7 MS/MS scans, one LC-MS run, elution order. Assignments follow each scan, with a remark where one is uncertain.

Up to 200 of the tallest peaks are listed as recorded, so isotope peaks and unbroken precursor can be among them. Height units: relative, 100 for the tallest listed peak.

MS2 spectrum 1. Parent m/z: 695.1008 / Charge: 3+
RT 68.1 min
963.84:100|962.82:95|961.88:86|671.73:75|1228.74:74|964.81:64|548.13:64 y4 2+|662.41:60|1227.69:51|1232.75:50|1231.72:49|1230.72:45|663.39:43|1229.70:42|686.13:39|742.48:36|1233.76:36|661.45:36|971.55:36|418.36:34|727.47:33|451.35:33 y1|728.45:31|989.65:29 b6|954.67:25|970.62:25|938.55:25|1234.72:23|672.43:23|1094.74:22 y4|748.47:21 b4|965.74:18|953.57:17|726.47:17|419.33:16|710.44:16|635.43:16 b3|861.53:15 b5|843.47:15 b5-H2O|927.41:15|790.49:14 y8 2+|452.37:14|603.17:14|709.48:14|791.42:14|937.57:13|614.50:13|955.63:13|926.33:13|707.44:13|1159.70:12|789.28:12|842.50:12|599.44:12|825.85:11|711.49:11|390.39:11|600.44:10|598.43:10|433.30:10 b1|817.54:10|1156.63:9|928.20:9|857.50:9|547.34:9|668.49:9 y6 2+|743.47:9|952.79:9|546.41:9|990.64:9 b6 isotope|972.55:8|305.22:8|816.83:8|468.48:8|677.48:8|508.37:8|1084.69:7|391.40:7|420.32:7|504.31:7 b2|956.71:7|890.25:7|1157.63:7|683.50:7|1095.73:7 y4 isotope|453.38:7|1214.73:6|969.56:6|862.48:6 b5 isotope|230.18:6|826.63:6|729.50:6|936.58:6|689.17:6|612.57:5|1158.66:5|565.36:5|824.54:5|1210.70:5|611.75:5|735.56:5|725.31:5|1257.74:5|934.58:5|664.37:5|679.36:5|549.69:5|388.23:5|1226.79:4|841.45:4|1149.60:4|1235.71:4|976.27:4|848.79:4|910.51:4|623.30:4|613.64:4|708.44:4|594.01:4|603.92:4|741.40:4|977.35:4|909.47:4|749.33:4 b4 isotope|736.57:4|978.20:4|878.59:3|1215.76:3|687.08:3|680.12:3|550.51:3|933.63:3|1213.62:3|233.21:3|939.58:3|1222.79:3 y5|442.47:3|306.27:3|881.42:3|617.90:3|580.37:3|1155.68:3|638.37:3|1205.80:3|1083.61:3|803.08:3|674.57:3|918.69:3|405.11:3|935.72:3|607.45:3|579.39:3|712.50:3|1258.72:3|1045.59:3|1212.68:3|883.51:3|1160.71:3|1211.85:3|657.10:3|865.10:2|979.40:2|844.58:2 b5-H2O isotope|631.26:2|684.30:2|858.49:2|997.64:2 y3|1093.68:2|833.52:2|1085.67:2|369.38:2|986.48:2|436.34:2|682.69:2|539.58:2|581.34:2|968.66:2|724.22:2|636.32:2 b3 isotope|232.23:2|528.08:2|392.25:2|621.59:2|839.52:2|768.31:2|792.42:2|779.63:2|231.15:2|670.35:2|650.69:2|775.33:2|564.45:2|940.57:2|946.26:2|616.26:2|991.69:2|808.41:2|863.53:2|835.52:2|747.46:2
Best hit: [+304.2071]-QAMLLQPNK[+304.2071]K[+304.2071]
Match probability: 80%
Lower-ranked matches: none close

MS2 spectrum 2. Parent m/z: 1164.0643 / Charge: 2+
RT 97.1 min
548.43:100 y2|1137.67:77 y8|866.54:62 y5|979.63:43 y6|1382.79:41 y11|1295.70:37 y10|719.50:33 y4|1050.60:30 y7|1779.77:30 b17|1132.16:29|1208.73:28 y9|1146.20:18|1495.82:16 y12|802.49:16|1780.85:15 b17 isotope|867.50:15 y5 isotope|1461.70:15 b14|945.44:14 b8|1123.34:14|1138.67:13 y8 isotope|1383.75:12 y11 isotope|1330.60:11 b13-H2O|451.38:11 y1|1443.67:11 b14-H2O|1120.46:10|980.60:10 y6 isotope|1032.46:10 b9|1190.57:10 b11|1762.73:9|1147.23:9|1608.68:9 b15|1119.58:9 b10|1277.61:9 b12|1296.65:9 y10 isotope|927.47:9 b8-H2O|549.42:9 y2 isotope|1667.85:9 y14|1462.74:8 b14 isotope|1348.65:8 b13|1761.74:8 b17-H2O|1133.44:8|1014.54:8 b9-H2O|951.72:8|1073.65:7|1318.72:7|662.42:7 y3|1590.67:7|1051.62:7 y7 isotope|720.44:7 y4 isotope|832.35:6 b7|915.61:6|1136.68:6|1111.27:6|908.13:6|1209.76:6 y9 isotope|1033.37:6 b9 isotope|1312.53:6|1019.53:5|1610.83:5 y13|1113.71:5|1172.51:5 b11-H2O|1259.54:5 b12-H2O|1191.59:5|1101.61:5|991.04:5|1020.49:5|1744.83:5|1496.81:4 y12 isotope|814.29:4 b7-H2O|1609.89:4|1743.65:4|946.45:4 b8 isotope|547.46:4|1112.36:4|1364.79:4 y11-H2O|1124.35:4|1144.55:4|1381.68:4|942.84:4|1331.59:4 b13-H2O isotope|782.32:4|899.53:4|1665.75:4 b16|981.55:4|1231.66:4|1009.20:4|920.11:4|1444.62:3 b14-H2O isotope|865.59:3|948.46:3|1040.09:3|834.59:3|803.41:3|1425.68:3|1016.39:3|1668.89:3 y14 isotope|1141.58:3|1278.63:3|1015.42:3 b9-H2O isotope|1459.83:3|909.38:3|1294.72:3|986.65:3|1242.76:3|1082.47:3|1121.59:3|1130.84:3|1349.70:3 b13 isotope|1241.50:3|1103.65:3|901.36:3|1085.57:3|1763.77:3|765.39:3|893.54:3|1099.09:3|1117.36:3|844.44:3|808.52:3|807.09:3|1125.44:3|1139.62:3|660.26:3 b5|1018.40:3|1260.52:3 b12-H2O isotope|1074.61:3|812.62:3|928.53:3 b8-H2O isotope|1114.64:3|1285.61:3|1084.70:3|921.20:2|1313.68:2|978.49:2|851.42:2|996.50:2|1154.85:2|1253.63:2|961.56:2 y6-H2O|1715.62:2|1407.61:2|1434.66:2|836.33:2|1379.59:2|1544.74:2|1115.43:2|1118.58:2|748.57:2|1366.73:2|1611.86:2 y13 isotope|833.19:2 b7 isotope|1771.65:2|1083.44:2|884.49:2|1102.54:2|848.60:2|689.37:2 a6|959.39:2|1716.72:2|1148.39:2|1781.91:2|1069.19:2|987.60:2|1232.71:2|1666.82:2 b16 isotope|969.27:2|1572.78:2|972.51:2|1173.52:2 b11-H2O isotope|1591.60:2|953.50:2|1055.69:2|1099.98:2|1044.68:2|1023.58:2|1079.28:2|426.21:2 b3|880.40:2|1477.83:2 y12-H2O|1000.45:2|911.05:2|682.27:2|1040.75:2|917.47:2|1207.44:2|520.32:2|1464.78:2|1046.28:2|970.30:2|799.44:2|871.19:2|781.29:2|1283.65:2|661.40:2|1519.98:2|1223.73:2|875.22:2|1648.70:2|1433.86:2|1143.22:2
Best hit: YFDSFGDLSSASAIM[+15.9949]GNPK[+304.2071]
Match probability: 99%
Lower-ranked matches: none close
Modified residues: oxidation on M15 and a TMTpro tag on K19 | Elemental formula: C97[13C]7H156N22[15N]2O34S | Calculated monoisotopic mass: 2326.1112 Da | Cleavages seen: 15 of 18

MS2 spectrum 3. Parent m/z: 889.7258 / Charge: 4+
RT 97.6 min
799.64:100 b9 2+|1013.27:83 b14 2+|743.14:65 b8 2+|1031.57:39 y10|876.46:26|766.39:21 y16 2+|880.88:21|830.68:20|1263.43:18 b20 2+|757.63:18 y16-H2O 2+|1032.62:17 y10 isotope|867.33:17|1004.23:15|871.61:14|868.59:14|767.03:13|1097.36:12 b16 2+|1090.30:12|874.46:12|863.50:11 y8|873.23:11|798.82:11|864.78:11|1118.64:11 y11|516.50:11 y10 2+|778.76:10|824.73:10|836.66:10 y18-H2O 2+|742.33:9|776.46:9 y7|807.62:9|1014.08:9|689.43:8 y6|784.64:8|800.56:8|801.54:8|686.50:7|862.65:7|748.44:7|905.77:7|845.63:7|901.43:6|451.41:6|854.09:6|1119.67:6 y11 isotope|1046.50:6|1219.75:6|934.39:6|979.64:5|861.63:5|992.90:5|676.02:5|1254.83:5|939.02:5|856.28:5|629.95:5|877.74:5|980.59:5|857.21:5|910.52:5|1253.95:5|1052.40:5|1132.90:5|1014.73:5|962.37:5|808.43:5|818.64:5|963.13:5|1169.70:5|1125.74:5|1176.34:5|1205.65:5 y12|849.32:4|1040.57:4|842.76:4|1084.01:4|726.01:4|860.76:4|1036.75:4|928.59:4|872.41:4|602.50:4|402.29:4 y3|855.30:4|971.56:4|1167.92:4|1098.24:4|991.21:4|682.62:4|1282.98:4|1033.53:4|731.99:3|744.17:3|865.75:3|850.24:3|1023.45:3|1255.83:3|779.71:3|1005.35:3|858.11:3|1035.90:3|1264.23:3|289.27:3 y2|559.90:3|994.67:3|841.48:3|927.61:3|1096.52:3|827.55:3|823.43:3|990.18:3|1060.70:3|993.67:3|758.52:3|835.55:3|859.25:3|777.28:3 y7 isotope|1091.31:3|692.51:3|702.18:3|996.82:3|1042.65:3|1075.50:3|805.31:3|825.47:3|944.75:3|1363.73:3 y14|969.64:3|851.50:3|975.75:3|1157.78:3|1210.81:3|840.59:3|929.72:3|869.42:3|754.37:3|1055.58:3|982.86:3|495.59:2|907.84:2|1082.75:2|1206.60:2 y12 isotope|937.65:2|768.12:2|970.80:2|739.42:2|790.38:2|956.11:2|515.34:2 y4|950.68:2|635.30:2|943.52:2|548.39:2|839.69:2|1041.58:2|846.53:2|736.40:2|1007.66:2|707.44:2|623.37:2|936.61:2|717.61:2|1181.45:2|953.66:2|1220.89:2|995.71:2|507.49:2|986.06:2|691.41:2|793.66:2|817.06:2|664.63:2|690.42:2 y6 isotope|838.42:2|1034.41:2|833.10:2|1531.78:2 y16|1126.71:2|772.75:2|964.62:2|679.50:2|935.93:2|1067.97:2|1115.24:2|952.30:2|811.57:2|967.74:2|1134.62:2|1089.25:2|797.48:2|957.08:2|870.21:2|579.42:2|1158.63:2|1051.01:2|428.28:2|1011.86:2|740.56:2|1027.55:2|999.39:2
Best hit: [+304.2071]-SFGDK[+304.2071]DLILPN[+0.9840]GGTPAGTSSPASSSSLLNR
Match probability: 85%
Lower-ranked matches: none close
Modified residues: a TMTpro tag on the N-terminus, a TMTpro tag on K5 and deamidation on N11 | Elemental formula: C141[13C]14H253N37[15N]4O53 | Calculated monoisotopic mass: 3554.8714 Da | Cleavages seen: 13 of 29

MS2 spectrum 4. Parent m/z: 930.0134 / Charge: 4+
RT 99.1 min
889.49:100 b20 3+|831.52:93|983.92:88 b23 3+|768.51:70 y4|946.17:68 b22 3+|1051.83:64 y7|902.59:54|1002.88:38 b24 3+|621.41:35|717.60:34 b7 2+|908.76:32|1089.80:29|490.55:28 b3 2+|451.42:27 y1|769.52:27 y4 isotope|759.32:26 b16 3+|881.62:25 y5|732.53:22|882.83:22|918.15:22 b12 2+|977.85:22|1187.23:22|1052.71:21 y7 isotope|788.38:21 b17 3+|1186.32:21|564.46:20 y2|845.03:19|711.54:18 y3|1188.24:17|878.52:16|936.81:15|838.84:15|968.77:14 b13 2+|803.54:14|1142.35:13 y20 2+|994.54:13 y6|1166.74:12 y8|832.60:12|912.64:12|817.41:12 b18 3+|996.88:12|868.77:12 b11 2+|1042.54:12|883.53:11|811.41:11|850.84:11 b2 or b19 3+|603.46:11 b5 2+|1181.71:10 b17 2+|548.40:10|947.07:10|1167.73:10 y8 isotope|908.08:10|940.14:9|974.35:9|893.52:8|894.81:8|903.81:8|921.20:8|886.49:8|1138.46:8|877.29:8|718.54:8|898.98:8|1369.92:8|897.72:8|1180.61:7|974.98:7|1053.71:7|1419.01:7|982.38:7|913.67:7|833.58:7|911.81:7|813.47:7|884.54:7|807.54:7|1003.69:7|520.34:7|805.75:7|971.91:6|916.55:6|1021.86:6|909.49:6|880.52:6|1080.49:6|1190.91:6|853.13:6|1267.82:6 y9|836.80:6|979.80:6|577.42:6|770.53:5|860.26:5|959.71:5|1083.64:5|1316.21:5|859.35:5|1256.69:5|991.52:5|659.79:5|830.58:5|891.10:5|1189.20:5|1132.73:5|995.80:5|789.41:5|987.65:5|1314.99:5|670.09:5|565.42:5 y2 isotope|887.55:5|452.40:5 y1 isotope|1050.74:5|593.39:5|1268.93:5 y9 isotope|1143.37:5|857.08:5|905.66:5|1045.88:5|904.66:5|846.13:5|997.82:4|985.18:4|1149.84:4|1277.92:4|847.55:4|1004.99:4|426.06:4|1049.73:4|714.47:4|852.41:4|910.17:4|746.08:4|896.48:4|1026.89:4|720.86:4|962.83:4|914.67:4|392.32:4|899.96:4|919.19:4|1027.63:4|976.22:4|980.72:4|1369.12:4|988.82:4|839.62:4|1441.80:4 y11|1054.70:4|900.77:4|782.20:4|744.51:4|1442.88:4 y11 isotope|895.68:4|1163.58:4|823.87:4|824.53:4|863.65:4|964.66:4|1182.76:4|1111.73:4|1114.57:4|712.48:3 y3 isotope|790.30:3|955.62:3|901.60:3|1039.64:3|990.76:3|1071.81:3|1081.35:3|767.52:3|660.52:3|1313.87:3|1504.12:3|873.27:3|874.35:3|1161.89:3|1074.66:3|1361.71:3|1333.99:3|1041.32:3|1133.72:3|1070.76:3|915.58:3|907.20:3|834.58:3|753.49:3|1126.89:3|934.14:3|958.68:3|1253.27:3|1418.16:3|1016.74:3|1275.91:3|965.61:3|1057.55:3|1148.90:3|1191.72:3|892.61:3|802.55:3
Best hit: [+304.2071]-K[+304.2071]IEPELDGSSAVTSHDSSTN[+0.9840]GLIGFIK[+304.2071] selected as M+1
Match probability: 90%
Lower-ranked matches: none close
Modified residues: a TMTpro tag on the N-terminus, a TMTpro tag on K1, deamidation on N20 and a TMTpro tag on K27 | Elemental formula: C145[13C]21H270N34[15N]6O54 | Calculated monoisotopic mass: 3715.0138 Da | Cleavages seen: 17 of 26

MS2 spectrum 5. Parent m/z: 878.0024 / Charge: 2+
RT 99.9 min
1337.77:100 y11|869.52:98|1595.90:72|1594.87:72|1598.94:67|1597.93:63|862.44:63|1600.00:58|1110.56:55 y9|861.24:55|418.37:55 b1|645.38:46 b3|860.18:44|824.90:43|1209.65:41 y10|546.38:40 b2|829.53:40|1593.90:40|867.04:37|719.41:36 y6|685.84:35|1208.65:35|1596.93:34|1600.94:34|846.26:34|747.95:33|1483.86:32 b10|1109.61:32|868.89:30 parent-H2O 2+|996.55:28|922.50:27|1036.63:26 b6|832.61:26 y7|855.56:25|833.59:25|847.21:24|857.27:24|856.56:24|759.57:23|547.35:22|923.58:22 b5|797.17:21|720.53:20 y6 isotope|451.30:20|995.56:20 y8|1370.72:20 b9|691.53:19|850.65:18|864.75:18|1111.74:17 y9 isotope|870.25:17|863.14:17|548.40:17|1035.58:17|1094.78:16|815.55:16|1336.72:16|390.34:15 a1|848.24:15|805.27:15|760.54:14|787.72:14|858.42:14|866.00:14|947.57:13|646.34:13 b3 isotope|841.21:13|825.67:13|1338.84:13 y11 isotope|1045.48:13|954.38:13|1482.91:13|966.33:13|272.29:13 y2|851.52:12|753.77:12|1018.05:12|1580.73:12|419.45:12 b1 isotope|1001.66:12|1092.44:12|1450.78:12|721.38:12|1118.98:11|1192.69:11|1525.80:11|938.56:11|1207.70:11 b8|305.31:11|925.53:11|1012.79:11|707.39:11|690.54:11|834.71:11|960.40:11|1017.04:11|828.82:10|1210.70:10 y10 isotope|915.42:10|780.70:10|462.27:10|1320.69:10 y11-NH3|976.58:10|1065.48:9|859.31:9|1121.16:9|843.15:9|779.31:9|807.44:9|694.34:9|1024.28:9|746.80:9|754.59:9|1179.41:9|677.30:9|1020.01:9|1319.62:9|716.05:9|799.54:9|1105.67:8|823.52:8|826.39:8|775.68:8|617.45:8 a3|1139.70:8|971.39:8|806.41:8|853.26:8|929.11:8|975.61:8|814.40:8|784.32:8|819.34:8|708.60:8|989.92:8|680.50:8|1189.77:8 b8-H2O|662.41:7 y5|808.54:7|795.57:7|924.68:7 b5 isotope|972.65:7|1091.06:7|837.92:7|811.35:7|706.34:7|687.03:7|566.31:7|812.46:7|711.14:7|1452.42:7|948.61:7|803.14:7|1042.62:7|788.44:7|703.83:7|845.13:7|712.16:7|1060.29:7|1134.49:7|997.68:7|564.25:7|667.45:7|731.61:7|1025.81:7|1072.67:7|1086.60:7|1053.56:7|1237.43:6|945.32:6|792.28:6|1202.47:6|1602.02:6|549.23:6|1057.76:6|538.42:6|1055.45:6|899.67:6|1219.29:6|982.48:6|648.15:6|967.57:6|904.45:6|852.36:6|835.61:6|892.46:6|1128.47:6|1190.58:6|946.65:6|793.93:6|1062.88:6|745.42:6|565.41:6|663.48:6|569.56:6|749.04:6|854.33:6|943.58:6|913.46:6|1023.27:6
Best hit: [+304.2071]-LQVN[+0.9840]YLGNYIPR
Match probability: 50%
Lower-ranked matches: [+304.2071]-LQVNYLGN[+0.9840]YIPR (30%); [+304.2071]-LQVNYLGNYIPR selected as M+1 (10%)

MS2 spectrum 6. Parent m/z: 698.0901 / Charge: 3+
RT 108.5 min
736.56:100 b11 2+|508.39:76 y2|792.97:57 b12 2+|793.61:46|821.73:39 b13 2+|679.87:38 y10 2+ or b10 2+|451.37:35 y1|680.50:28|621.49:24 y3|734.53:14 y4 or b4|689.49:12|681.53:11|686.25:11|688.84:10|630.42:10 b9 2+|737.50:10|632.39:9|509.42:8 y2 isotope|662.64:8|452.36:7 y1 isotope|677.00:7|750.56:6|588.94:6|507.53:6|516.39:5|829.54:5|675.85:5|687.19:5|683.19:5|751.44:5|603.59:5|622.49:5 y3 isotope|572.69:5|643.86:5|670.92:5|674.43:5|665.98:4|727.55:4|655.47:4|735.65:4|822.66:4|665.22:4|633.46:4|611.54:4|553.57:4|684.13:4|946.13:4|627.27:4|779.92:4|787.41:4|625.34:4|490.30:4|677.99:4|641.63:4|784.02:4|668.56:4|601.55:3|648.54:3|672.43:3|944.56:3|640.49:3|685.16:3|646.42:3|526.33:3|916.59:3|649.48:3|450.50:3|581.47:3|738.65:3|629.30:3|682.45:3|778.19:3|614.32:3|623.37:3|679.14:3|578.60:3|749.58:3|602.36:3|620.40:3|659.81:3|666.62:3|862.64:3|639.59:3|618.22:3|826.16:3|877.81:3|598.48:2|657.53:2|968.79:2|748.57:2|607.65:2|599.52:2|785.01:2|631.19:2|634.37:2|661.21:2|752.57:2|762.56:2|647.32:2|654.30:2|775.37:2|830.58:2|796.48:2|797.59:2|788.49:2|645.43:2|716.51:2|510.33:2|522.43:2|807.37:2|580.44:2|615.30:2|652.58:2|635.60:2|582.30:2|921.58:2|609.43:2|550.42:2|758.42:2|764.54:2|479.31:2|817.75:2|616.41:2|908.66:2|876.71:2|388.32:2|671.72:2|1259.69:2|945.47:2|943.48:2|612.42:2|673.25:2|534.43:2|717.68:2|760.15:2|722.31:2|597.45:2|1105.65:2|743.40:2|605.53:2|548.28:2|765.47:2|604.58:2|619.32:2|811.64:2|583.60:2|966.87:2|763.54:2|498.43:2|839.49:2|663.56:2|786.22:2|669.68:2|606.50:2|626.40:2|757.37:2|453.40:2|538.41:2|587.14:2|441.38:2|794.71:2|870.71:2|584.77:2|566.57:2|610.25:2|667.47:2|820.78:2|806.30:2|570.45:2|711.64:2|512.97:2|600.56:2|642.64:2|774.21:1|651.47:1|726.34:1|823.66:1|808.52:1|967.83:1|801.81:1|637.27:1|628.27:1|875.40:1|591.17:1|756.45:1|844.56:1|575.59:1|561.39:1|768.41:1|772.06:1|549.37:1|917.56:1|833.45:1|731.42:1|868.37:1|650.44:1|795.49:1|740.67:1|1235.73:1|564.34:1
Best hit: [+304.2071]-QSITPAEIDVIIGK[+304.2071]
Match probability: 95%
Lower-ranked matches: none close
Modified residues: a TMTpro tag on the N-terminus and a TMTpro tag on K14 | Elemental formula: C82[13C]14H164N18[15N]4O28 | Calculated monoisotopic mass: 2091.2437 Da | Cleavages seen: 4 of 13

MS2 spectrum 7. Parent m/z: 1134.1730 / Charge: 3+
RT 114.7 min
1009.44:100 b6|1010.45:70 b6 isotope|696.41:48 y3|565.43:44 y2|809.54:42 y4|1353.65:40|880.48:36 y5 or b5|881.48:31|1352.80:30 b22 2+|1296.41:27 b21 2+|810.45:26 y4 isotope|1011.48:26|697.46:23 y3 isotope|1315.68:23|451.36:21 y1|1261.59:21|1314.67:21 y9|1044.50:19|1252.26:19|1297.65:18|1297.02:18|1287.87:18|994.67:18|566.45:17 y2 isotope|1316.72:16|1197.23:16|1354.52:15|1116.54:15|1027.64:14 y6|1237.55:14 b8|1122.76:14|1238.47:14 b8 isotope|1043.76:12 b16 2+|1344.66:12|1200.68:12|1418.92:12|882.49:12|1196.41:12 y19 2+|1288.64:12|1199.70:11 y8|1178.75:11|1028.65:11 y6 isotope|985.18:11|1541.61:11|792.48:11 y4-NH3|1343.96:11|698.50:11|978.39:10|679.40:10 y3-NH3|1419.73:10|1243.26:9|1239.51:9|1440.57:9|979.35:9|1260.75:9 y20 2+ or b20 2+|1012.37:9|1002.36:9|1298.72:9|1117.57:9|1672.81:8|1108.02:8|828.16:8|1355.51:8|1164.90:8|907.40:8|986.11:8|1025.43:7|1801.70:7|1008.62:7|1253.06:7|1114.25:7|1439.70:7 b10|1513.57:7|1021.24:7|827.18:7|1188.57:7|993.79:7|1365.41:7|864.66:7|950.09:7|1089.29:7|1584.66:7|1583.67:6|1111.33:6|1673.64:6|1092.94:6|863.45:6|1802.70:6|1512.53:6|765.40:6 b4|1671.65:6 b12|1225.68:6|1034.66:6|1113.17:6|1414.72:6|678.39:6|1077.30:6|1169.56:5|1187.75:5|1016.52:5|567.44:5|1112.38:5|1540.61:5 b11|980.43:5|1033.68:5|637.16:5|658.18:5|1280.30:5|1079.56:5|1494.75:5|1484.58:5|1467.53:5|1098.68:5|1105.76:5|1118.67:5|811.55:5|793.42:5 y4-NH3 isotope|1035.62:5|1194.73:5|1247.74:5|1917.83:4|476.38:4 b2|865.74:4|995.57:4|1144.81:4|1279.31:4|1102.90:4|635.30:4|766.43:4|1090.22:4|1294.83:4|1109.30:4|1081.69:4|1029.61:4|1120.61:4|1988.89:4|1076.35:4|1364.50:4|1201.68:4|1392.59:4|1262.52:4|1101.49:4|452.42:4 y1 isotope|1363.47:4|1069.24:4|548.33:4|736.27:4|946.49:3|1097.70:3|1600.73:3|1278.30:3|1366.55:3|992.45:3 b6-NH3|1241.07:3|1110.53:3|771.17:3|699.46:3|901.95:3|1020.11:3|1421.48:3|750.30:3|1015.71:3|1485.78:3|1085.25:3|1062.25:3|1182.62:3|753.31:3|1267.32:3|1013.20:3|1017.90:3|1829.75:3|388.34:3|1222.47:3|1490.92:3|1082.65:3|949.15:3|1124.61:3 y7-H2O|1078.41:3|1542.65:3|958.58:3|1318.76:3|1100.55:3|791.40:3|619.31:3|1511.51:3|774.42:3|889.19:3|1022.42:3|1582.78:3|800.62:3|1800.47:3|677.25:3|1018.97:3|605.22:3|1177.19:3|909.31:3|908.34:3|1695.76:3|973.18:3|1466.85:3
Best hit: [+304.2071]-GNC[+57.0215]EDEPMDSTMEDAVDGDFALMNK[+304.2071] selected as M+1
Match probability: 55%
Lower-ranked matches: [+304.2071]-GN[+0.9840]C[+57.0215]EDEPMDSTMEDAVDGDFALMNK[+304.2071] (40%)

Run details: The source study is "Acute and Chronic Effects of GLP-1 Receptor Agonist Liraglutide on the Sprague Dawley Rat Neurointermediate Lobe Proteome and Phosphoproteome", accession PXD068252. organism=Rattus norvegicus. Experimental condition: material: neurointermediate lobe of pituitary; strain: Sprague Dawley; fraction: 10. Enzyme used for proteolysis: trypsin. The measurements used Orbitrap Fusion Lumos as the mass spectrometer and CID for fragmentation. Low-resolution MS/MS; allow 0.5 m/z on fragment masses.